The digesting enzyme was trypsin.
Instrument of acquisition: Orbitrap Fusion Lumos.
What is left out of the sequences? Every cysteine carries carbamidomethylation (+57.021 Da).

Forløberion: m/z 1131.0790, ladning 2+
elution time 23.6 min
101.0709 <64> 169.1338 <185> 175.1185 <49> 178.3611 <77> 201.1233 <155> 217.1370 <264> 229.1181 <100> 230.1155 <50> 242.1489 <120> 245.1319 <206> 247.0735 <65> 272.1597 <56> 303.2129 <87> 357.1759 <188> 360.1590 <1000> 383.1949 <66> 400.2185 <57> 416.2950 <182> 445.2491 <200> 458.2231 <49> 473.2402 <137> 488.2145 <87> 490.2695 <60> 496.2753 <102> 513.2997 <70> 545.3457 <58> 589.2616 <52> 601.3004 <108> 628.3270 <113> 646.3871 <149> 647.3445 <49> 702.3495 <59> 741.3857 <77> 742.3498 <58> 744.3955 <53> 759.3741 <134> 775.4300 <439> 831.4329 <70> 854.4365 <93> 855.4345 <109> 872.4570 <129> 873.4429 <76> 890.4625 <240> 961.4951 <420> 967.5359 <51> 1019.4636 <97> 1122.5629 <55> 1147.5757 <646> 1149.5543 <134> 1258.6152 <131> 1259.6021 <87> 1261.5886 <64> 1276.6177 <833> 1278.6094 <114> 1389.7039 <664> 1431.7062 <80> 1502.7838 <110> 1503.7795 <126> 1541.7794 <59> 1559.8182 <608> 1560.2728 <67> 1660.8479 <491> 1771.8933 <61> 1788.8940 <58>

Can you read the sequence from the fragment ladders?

Precursor neutral mass is 2260.143 Da (m/z 1131.0790, charge state 2+).

Take water plus a proton (19.018) as the start and read the y series from the C-terminus:
y2 303.2129: +284.1951 = possibly K + R (order not shown)
y3 416.2950: +113.0821 = L/I
y4 545.3457: +129.0507 = E
y5 646.3871: +101.0414 = T
y6 775.4300: +129.0429 = E
y7 890.4625: +115.0325 = D
y8 961.4951: +71.0326 = A
y9 1147.5757: +186.0806 = W
y10 1276.6177: +129.0420 = E
y11 1389.7039: +113.0862 = L/I
y12 1502.7838: +113.0799 = L/I
y13 1559.8182: +57.0344 = G
y14 1660.8479: +101.0297 = T
y15 1788.8940: +128.0461 = Q
From: last y ion; to: whole peptide (MH+); difference: 472.26 = a gap (residues unknown)

b series read N-terminus first; origin at a proton (1.007):
b2 245.1319: +244.1246 = possibly F + P, or L/I + M (order not shown)
b3 360.1590: +115.0271 = D
b4 473.2402: +113.0812 = L/I
b5 601.3004: +128.0602 = Q
b6 702.3495: +101.0491 = T
b7 759.3741: +57.0246 = G
b8 872.4570: +113.0829 = L/I

The steps fix [244.1246 Da]DLQTGLLEWADETEL[284.1951 Da], where a mass stands for residues that they leave open. Any L could be I.

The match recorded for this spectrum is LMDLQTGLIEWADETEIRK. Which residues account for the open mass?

LM accounts for the 244.1246 gap (calc. 244.125).
RK accounts for the 284.1951 gap (calc. 284.196).
Total: 2260.141 Da calculated, 2260.143 Da from the precursor.

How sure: 0.99
Peak identities:
101.07 → Imm-Q
201.12 → internal-DL-CO
217.14 → a2
229.12 → internal-DL
230.12 → internal-QT
242.15 → internal-LQ
245.13 → b2
247.07 → internal-MD
272.16 → internal-TGL
303.21 → y2
357.18 → internal-DLQ
360.16 → b3
400.22 → internal-LQTG
416.30 → y3
445.25 → a4
458.22 → internal-DLQT
473.24 → b4
488.21 → internal-MDLQ
545.35 → y4
601.30 → b5
646.39 → y5
702.35 → b6
742.35 → b7-NH3
759.37 → b7
775.43 → y6
854.44 → b8-H2O
855.43 → b8-NH3
872.46 → b8
873.44 → y7-NH3
890.46 → y7
961.50 → y8
967.54 → b9-H2O
1122.56 → precursor-NH3^2
1147.58 → y9
1258.62 → y10-H2O
1259.60 → y10-NH3
1276.62 → y10
1389.70 → y11
1502.78 → y12
1503.78 → y12 iso1
1541.78 → y13-H2O
1559.82 → y13
1660.85 → y14
1771.89 → y15-NH3
1788.89 → y15